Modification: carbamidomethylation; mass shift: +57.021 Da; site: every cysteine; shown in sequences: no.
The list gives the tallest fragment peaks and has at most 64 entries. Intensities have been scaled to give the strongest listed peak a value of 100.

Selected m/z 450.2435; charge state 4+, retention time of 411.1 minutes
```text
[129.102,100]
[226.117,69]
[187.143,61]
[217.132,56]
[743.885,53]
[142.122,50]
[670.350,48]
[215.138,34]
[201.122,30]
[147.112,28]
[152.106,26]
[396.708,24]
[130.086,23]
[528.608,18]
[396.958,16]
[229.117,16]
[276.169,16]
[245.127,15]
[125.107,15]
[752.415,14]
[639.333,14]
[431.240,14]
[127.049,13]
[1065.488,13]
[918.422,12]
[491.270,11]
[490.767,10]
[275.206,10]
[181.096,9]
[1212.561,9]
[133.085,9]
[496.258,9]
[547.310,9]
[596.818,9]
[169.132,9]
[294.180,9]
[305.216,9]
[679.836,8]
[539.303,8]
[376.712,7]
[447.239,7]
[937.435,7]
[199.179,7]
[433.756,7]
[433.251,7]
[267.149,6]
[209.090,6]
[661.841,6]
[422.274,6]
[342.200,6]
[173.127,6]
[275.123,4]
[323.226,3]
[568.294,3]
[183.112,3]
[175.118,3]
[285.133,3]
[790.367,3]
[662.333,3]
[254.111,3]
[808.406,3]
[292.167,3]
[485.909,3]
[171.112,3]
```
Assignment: LTPFFDRLEEQFKK
How sure: 0.99
Also possible: none in contention
Molecular formula: C85H128N20O23
Theoretical neutral mass: 1796.9461 Da
Share of listed intensity explained: 47%
Bonds covered: 8 of 13
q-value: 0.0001
Neutral mass: 1796.945 Da
Peak assignments: y1-18 = 129.102, y1-17 = 130.086, y1 = 147.112, a2 = 187.143, b2 = 215.138, y2 = 275.206, b3-18 = 294.180, y12^4+ = 396.708, y12^4+ isotope = 396.958, y3 = 422.274, y10^3+ = 447.239, y11^3+ = 496.258, y12^3+ = 528.608, y8^2+ = 539.303, y9^2+ = 596.818, y10-17^2+ = 661.841, y10^2+ = 670.350, b11-18^2+ = 679.836, y11^2+ = 743.885

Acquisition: Taxon: Trichoplax sp. H2. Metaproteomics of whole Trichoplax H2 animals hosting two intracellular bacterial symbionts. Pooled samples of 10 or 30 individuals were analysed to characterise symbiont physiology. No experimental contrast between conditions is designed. The sample: material: whole animals. The protease used was trypsin. Instrument: Q Exactive, HCD.